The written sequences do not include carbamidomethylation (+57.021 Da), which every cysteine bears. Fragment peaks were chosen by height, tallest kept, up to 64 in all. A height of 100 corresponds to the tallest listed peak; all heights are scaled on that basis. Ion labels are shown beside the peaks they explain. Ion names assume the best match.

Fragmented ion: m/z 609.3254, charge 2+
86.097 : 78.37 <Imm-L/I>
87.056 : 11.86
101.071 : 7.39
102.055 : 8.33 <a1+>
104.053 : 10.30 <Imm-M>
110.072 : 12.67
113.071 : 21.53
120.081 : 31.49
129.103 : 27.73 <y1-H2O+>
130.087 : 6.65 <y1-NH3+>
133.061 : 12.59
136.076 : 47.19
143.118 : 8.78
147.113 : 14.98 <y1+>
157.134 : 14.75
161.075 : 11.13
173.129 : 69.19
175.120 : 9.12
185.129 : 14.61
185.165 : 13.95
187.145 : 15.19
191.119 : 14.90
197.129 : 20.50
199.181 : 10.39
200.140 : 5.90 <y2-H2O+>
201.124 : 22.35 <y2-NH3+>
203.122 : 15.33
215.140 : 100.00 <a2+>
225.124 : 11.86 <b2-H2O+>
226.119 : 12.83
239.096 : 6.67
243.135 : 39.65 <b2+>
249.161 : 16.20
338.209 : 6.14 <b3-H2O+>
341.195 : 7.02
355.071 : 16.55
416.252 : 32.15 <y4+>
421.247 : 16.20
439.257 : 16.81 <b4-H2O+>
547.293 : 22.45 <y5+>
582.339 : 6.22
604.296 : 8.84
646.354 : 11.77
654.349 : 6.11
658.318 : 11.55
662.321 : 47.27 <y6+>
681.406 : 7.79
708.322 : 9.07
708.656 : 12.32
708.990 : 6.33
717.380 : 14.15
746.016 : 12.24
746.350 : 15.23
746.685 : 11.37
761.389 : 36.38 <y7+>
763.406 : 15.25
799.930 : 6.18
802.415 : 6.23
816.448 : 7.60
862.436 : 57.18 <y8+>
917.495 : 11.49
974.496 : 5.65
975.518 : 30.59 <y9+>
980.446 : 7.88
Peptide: EIITVDMPTAK
Confidence in the match: 99%
Elemental formula: C53H92N12O18S; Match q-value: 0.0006; Measured neutral mass: 1216.636 Da; Order taken from the database: E1-I2, P8-A10
Probable second peptide in the scan: LALTVIAQEEK [z=2] - 185.13 -> b2+; 604.30 -> y5+; 717.38 -> y6+; 816.45 -> y7+; 917.50 -> y8+

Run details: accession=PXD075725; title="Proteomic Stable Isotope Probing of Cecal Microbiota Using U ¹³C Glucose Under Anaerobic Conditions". Proteins extracted from anaerobic cultures, FASP trypsin digestion (30 kDa filters), desalted; 1 µg peptides on XSelect CSH C18 nanoLC, 90 min gradient, Orbitrap Fusion DDA, HCD MS2 at 30,000 resolution, 5 m/z isolation window. The sample: organism: mouse cecal microbiota; treatment: 100% U-13C glucose labelling; medium: deoxygenated M9 medium with 0.3 g/L sodium thioglycolate; setting: anaerobic incubation. Cleavage enzyme: trypsin. How were the spectra acquired? On Orbitrap Fusion Lumos, using HCD.